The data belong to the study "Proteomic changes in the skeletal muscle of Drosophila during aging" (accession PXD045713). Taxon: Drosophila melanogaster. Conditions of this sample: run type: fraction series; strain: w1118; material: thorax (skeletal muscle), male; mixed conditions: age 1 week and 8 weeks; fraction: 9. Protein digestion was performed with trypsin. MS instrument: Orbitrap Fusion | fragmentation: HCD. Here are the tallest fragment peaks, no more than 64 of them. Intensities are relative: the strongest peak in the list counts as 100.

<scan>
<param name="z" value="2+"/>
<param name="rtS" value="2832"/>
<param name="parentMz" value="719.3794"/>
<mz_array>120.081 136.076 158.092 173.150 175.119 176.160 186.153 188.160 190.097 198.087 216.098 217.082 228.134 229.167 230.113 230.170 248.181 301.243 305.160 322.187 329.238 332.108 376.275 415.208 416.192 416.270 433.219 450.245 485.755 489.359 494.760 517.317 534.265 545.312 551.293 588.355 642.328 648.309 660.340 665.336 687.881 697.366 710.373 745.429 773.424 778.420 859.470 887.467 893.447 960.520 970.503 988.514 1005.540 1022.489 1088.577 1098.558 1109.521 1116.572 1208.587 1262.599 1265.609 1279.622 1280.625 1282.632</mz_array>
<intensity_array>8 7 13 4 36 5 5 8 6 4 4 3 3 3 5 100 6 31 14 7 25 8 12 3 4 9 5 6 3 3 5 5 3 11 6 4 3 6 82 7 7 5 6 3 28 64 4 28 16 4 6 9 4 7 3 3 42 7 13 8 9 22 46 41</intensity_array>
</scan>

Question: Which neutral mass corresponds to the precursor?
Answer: It is 1436.744 Da, since (m/z − 1.00728) × 2 gives that value.

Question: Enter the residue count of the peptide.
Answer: Number of residues: 10.

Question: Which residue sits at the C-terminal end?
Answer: Arginine, written R.

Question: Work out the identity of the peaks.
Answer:
175.119	y1 +R
322.187	y2 +F
450.245	y3 +Q
551.293	y4 +T
665.336	y5 +N
778.420	y6 +L
893.447	y7 +D
1022.489	y8 +E
1109.521	y9 +S
329.238	b1 +[+229.1629]-V
416.270	b2 +S
545.312	b3 +E
660.340	b4 +D
773.424	b5 +L
887.467	b6 +N
988.514	b7 +T
1116.572	b8 +Q
158.092	y1-NH3
305.160	y2-NH3
433.219	y3-NH3
534.265	y4-NH3
648.309	y5-NH3
642.328	b4-H2O
970.503	b7-H2O
1098.558	b8-H2O
301.243	a1
517.317	a3
745.429	a5
859.470	a6
960.520	a7
1088.577	a8
710.373	precursor-H2O++
198.087	internal NT-H2O
216.098	internal NT
217.082	internal SE
228.134	internal LN
230.113	internal TQ
332.108	internal SED
120.081	immonium F
230.170	cleaved tag

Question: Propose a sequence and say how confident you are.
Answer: [+229.1629]-VSEDLNTQFR (confident)